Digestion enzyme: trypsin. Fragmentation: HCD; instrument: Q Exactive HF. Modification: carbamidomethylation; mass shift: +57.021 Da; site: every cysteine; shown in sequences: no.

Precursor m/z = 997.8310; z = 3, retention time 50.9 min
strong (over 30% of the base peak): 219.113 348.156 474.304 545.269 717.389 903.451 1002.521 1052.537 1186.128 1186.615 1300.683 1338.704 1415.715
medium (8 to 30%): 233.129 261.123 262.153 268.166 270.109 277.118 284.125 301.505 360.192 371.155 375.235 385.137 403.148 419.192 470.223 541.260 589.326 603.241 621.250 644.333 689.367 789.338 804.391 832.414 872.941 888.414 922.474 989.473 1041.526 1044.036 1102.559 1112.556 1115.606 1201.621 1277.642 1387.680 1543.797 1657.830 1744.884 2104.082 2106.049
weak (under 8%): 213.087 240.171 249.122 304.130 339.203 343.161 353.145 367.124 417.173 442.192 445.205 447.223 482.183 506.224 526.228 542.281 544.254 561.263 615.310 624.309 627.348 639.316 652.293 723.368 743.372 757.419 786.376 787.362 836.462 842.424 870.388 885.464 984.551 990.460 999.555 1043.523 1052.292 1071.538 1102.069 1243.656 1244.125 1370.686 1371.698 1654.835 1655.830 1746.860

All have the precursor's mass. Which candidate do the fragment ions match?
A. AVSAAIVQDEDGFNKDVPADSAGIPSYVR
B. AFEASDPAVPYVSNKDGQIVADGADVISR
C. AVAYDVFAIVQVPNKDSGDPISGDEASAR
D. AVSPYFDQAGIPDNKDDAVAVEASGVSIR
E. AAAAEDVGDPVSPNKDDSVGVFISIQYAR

B
b and y ions that find a matching peak: 0 for A, 27 for B, 1 for C, 2 for D and 1 for E.

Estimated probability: 0.99
Ion assignments:
717.389: y7
1052.537: y20^2+
219.113: b2
903.451: y9
348.156: b3
1002.521: y10
1186.128: y23^2+
474.304: y4
1300.683: y13
1415.715: y14
261.123: PY internal
1115.606: y11
2104.082: y20
832.414: y8
268.166: PAV internal
277.118: FE internal
888.414: b9
419.192: b4
1744.884: y17
284.125: DPA internal
262.153: y2
233.129: PY-CO internal
403.148: EASD internal
360.192: VPY internal
789.338: b8
872.941: y17^2+
371.155: ASDP internal
621.250: b6
603.241: b6-H2O
1543.797: y15
375.235: y3
922.474: y18^2+
589.326: y5
627.348: PAVPYV internal
1243.656: y12
249.122: FE-CO internal
1043.523: y20-H2O^2+
506.224: b5
445.205: SNKD internal
213.087: DP internal
1071.538: b21-H2O^2+
1102.069: y21^2+
447.223: PYVS internal
561.263: PYVSN internal
Likely interfering peptide: DAVGGSGLPADAVQLVPGESR, 2+, precursor 998.01. Ions: b4 343.161, y5 545.269, y6 644.333, y7 757.419, y9 984.551, y13 1338.704